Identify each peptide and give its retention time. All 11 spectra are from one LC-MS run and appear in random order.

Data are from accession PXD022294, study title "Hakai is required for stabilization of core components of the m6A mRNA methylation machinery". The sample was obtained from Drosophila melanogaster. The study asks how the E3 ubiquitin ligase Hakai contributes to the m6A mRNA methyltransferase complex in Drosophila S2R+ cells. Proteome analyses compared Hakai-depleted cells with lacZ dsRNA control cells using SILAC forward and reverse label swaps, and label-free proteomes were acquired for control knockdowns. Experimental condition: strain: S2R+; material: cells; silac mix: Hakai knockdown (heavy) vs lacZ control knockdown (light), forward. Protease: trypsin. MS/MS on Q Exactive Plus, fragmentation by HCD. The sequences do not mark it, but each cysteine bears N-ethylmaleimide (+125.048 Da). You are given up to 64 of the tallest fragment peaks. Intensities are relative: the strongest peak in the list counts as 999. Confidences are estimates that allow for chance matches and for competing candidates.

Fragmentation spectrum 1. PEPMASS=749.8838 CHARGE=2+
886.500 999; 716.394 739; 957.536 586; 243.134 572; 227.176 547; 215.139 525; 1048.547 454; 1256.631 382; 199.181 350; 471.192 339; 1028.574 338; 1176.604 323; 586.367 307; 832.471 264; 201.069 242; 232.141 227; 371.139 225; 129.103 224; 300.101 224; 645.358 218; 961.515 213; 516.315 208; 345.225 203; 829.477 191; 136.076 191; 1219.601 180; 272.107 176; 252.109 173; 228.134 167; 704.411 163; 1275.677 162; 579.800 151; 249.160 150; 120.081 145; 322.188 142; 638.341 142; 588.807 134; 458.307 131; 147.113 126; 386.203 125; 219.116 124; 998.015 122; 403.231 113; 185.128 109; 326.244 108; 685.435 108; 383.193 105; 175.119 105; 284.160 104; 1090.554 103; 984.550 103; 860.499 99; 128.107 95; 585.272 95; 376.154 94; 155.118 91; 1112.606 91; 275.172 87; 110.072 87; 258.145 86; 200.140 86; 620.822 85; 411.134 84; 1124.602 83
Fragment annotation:
y8+ 886.500
y6+ 716.394
y9+ 957.536
b2+ 243.134
a2+ 215.139
y11+ 1256.631
b3+ 471.192
y10+ 1028.574
internal-CAA 371.139
y1-H2O+ 129.103
internal-CA 300.101
y5+ 645.358
y4+ 516.315
y7+ 829.477
internal-CA-CO 272.107
y1+ 147.113
y3-NH3+ 386.203
y3+ 403.231
internal-LA 185.128
y2+ 275.172
y2-NH3+ 258.145
Peptide: LECAAGLAELQQK
Reliability: 99%
RT (min): 100.4

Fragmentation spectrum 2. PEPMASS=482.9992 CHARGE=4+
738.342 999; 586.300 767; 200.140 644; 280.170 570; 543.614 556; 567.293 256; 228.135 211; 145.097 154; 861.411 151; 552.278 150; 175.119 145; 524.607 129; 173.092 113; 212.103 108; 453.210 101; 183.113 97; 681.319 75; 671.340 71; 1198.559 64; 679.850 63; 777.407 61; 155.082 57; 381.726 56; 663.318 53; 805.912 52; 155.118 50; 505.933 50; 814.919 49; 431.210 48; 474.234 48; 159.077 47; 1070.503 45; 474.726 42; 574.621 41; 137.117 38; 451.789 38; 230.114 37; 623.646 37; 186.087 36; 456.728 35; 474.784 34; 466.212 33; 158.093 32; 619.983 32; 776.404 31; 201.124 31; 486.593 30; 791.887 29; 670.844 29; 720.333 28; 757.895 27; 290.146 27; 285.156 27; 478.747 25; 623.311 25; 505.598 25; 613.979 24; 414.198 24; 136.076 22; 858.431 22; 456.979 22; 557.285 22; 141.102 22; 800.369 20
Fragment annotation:
y18+++ 586.300
y4++ 280.170
y16+++ 543.614
y17+++ 567.293
a2+ 145.097
y1+ 175.119
y15+++ 524.607
b2+ 173.092
b3-H2O+ 212.103
y12-NH3++ 671.340
y12++ 679.850
y15-H2O++ 777.407
b2-H2O+ 155.082
y16-H2O++ 805.912
y16++ 814.919
internal-TG 159.077
b3+ 230.114
internal-GAG 186.087
y1-NH3+ 158.093
y19+++ 619.983
y13+++ 486.593
y12-H2O++ 670.844
y14++ 757.895
y2+ 290.146
precursor-NH3++++ 478.747
y14+++ 505.598
imm(Y) 136.076
Peptide: ATGAGGGVGGRPGPYDIRDR
Reliability: 99%
RT (min): 41.8

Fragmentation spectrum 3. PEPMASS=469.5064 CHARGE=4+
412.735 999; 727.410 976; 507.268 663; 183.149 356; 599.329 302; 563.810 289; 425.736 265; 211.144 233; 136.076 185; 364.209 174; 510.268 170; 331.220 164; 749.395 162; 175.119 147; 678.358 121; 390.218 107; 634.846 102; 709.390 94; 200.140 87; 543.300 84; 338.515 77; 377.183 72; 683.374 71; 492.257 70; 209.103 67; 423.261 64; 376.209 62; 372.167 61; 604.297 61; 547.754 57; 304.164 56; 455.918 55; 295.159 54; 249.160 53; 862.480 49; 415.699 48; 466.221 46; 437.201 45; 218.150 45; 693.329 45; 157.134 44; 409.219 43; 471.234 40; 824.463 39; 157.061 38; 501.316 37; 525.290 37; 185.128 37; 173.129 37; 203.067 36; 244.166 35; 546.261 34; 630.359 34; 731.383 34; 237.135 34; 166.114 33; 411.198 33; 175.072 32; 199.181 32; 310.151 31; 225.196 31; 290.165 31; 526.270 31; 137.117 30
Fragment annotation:
y8++ 507.268
y10++ 599.329
y9++ 563.810
y7++ 425.736
imm(Y) 136.076
b5+ 510.268
y2+ 331.220
b8+ 749.395
y1+ 175.119
b7+ 678.358
y6++ 390.218
y11++ 634.846
y4+ 543.300
y8+++ 338.515
y12++ 683.374
b5-H2O+ 492.257
internal-HA 209.103
y9+++ 376.209
internal-YAH 372.167
b6++ 304.164
y12+++ 455.918
b6-H2O++ 295.159
b9+ 862.480
internal-AL-CO 157.134
b4+ 409.219
internal-YAHV 471.234
y4-H2O+ 525.290
internal-AL 185.128
a2+ 173.129
b8-H2O+ 731.383
internal-HV 237.135
y2++ 166.114
internal-THAT 411.198
internal-THA 310.151
y4-NH3+ 526.270
Peptide: VTHATPAALYAHVPDRR
Reliability: 99%
RT (min): 50.6

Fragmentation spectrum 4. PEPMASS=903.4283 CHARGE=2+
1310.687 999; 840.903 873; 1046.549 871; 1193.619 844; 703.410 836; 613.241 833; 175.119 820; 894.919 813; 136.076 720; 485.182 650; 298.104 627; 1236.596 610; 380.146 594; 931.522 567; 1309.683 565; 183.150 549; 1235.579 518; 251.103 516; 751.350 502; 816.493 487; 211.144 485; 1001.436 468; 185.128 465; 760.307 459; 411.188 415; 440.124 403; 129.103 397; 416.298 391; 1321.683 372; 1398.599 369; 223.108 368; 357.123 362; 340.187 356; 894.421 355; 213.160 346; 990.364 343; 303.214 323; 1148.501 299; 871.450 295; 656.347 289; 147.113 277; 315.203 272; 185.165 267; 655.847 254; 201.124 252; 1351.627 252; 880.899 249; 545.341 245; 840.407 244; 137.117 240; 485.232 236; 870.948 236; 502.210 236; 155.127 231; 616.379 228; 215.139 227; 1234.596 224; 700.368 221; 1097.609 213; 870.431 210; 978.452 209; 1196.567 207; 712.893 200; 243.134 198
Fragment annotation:
y9+ 1046.549
y10+ 1193.619
y6+ 703.410
b4+ 613.241
y1+ 175.119
precursor-NH3++ 894.919
b3+ 485.182
y8+ 931.522
y7+ 816.493
b5+ 760.307
y3+ 416.298
y11+ 1321.683
b2+ 357.123
precursor-H2O++ 894.421
b7+ 990.364
y2+ 303.214
y4+ 545.341
y5+ 616.379
Peptide: CQQQFDDISAEIKR
Reliability: 99%
RT (min): 113.3

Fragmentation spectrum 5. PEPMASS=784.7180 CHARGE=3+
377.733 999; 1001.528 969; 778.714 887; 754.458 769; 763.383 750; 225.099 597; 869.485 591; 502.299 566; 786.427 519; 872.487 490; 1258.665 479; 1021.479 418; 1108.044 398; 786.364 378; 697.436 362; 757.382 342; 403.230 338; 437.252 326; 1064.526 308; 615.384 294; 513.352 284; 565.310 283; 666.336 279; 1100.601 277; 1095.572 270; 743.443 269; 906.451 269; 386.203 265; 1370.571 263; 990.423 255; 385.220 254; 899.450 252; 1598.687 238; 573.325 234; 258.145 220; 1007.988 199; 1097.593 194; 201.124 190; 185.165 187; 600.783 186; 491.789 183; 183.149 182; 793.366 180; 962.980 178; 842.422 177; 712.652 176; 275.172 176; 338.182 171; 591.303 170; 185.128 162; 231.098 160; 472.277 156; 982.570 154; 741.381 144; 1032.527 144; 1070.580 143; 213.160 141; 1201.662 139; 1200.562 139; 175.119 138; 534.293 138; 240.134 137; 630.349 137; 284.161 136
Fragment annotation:
y7++ 377.733
precursor-H2O+++ 778.714
y7+ 754.458
precursor-CH4SO+++ 763.383
b2+ 225.099
y8+ 869.485
b8+ 1021.479
y19++ 1108.044
y6+ 697.436
b4+ 437.252
y18++ 1064.526
y4+ 513.352
b5+ 565.310
y12++ 666.336
b7+ 906.451
b11+ 1370.571
b13+ 1598.687
y17++ 1007.988
y10+ 1097.593
internal-SL 201.124
internal-LV-CO 185.165
y9++ 491.789
b6+ 793.366
b3+ 338.182
y9+ 982.570
y18-CH4SO++ 1032.527
internal-LV 213.160
Peptide: HSLVQCLDSM(ox)DLDGPSPIRK
Reliability: 99%
Likely interfering peptide: TEKLTGPDGPVGTVEEQIVQQK [z=3] - b2+ 231.098, y2+ 275.172, y3+ 403.230, b4+ 472.277, y4+ 502.299, b5+ 573.325, y5+ 615.384, b6+ 630.349, y6+ 743.443, b8+ 842.422, y7+ 872.487, b9+ 899.450, y8+ 1001.528, b11+ 1095.572, y9+ 1100.601, y11+ 1258.665
RT (min): 98.9

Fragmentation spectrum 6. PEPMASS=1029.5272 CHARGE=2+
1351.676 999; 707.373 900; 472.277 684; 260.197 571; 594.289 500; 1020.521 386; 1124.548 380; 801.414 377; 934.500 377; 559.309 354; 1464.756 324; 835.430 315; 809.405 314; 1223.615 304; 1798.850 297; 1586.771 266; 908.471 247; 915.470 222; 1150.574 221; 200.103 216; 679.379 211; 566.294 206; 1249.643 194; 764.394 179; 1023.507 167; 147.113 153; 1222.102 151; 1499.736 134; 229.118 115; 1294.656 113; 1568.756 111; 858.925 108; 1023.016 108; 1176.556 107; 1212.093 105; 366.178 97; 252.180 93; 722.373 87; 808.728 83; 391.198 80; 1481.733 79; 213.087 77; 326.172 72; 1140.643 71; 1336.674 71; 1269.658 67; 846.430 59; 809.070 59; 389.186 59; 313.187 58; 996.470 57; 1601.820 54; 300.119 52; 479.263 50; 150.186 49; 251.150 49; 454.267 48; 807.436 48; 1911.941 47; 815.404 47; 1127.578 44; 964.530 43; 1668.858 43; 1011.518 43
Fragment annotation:
y13+ 1351.676
b6+ 707.373
y4+ 472.277
y2+ 260.197
b5+ 594.289
precursor-H2O++ 1020.521
y10+ 1124.548
y15++ 801.414
b9+ 934.500
y5+ 559.309
y14+ 1464.756
b8+ 835.430
y7+ 809.405
y11+ 1223.615
b17+ 1798.850
b15+ 1586.771
y8+ 908.471
y17++ 915.470
b11+ 1150.574
a6+ 679.379
a5+ 566.294
b12+ 1249.643
b7+ 764.394
y9+ 1023.507
y1+ 147.113
b14+ 1499.736
b2+ 229.118
y12+ 1294.656
b15-H2O+ 1568.756
y16++ 858.925
internal-LDH 366.178
y6+ 722.373
b14-H2O+ 1481.733
internal-PD 213.087
internal-PDL 326.172
b13+ 1336.674
y15+ 1601.820
internal-SPD 300.119
internal-LDHL 479.263
internal-HL 251.150
y4-H2O+ 454.267
a8+ 807.436
b18+ 1911.941
Peptide: VELDHLGAVTDVSYSPDLK
Reliability: 99%
RT (min): 107.0

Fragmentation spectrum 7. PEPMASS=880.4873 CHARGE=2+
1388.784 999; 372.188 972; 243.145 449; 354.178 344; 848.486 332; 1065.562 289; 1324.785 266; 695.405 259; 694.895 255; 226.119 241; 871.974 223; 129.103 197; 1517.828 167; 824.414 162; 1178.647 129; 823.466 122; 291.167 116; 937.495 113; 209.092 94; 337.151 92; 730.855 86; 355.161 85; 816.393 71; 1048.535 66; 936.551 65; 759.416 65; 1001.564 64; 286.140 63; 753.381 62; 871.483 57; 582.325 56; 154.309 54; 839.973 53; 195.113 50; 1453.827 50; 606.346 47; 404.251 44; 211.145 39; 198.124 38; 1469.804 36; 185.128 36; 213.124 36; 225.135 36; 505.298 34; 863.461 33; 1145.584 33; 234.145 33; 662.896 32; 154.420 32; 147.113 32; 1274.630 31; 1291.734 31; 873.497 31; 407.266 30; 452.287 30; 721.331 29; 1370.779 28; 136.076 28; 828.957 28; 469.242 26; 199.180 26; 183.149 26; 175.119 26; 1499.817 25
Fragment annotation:
y13+ 1388.784
b3+ 372.188
b2+ 243.145
b3-H2O+ 354.178
precursor-CH4SO++ 848.486
y10+ 1065.562
y13-CH4SO+ 1324.785
b6+ 695.405
y13++ 694.895
b2-NH3+ 226.119
precursor-NH3++ 871.974
y1-H2O+ 129.103
y14+ 1517.828
y8+ 824.414
y11+ 1178.647
b7+ 823.466
y3+ 291.167
y9+ 937.495
b3-NH3+ 355.161
y10-NH3+ 1048.535
b8+ 936.551
y14++ 759.416
y10-CH4SO+ 1001.564
y7+ 753.381
precursor-H2O++ 871.483
b5+ 582.325
y14-CH4SO+ 1453.827
y6+ 606.346
y4+ 404.251
internal-PL 211.145
b13+ 1469.804
internal-IA 185.128
b2-H2O+ 225.135
y5+ 505.298
y2+ 234.145
y13-CH4SO++ 662.896
y1+ 147.113
y12+ 1291.734
internal-PLIQ 452.287
y13-H2O+ 1370.779
b4+ 469.242
internal-PL-CO 183.149
y14-H2O+ 1499.817
Peptide: NKEPLIQIAM(ox)TTLGSK
Reliability: 99%
RT (min): 103.0

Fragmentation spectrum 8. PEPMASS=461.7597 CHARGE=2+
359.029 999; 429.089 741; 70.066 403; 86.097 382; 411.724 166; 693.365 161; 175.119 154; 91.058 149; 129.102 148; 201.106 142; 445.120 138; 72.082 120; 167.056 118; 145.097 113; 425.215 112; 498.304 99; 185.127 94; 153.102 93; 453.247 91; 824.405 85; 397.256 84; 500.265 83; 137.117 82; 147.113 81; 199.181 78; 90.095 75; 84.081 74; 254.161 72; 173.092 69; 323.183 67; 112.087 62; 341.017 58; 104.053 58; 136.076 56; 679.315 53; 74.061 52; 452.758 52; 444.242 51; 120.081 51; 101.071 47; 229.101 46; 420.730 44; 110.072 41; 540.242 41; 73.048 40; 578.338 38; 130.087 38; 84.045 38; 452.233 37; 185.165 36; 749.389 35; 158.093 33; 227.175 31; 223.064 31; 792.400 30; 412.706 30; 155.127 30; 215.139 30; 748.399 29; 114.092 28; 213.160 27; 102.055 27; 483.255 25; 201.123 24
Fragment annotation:
imm(L/I) 86.097
y1+ 175.119
y3+ 425.215
b4+ 498.304
precursor-NH3++ 453.247
a2+ 199.181
imm(R-NH3) 112.087
imm(Y) 136.076
y5-NH3+ 679.315
precursor-H2O++ 452.758
y4+ 540.242
y1-NH3+ 158.093
b2+ 227.175
y6-NH3+ 792.400
b6+ 748.399
Peptide: LLRDYSR
Reliability: 95%
RT (min): 23.3

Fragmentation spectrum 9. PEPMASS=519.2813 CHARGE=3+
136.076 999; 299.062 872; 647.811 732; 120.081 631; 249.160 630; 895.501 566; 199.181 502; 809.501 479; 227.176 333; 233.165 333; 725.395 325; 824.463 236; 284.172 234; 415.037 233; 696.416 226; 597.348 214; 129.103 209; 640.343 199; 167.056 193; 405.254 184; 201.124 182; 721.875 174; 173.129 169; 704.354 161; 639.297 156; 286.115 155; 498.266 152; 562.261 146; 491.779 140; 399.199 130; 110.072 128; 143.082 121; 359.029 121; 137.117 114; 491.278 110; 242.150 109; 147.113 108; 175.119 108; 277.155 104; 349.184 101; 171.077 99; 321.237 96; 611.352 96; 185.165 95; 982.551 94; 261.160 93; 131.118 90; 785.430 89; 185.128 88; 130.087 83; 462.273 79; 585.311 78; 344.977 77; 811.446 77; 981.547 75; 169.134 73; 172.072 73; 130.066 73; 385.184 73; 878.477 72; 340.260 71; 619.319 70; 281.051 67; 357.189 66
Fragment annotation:
imm(Y) 136.076
a2+ 249.160
y8+ 895.501
y6+ 725.395
y7+ 824.463
y2+ 284.172
y1-H2O+ 129.103
y12++ 640.343
y13++ 721.875
internal-GNN 286.115
y4+ 498.266
b5+ 562.261
y3+ 399.199
imm(H) 110.072
y1+ 147.113
b2+ 277.155
y5+ 611.352
y1-NH3+ 130.087
internal-GNNV 385.184
y8-NH3+ 878.477
Peptide: LYGNNVAVNLVDHK
Reliability: 99%
RT (min): 75.8

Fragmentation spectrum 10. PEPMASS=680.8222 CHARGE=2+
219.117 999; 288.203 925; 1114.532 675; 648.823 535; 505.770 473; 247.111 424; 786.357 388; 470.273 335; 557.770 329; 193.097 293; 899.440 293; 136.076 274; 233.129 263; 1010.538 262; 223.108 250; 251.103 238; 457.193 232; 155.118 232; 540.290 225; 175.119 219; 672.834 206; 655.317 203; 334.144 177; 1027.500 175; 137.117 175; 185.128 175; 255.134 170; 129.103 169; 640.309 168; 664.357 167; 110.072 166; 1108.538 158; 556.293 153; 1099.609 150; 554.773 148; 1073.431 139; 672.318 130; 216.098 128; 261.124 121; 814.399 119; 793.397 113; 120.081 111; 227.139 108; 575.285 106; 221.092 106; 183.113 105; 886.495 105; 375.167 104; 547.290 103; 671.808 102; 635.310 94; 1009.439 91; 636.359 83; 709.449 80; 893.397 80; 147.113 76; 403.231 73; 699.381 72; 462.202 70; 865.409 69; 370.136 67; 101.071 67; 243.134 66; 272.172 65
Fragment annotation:
a2+ 219.117
y2+ 288.203
y9+ 1114.532
precursor-CH4SO++ 648.823
b2+ 247.111
y6+ 786.357
y9++ 557.770
y7+ 899.440
y4+ 540.290
y1+ 175.119
y5+ 655.317
b3+ 334.144
y8+ 1027.500
imm(H) 110.072
b9+ 1073.431
internal-SQ 216.098
b5+ 575.285
b2-CH4SO+ 183.113
a5+ 547.290
b9-CH4SO+ 1009.439
y3+ 403.231
b4+ 462.202
imm(Q) 101.071
Peptide: M(ox)VSQLMDHDLR
Reliability: 99%
RT (min): 53.2

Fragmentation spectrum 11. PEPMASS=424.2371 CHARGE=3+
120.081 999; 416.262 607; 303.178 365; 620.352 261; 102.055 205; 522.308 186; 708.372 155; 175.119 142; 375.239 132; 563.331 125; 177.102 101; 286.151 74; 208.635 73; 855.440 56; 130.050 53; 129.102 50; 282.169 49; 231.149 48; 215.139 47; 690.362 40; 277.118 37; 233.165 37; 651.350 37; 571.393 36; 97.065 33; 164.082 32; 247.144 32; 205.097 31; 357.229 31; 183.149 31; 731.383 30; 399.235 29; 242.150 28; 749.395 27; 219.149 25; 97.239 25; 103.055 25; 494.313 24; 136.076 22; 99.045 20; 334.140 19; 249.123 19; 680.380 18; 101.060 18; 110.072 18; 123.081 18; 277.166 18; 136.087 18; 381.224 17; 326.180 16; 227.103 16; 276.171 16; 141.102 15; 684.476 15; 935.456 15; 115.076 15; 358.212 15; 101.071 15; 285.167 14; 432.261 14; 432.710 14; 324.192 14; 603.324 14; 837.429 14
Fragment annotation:
imm(F) 120.081
y3+ 416.262
y2+ 303.178
y5+ 620.352
imm(E) 102.055
b4+ 522.308
b6+ 708.372
y1+ 175.119
b3+ 375.239
y4+ 563.331
internal-GF-CO 177.102
y2-NH3+ 286.151
y3++ 208.635
b7+ 855.440
y4++ 282.169
b6-H2O+ 690.362
internal-FE 277.118
b5+ 651.350
internal-FV 247.144
internal-GF 205.097
b3-H2O+ 357.229
y6-H2O+ 731.383
y3-NH3+ 399.235
internal-LQ 242.150
y6+ 749.395
internal-FV-CO 219.149
a4+ 494.313
internal-FEG 334.140
internal-FE-CO 249.123
a6+ 680.380
b5++ 326.180
b2+ 276.171
b3-NH3+ 358.212
imm(Q) 101.071
y2-H2O+ 285.167
y5-NH3+ 603.324
b7-H2O+ 837.429
Peptide: KFVFEGFLQR
Reliability: 99%
RT (min): 107.5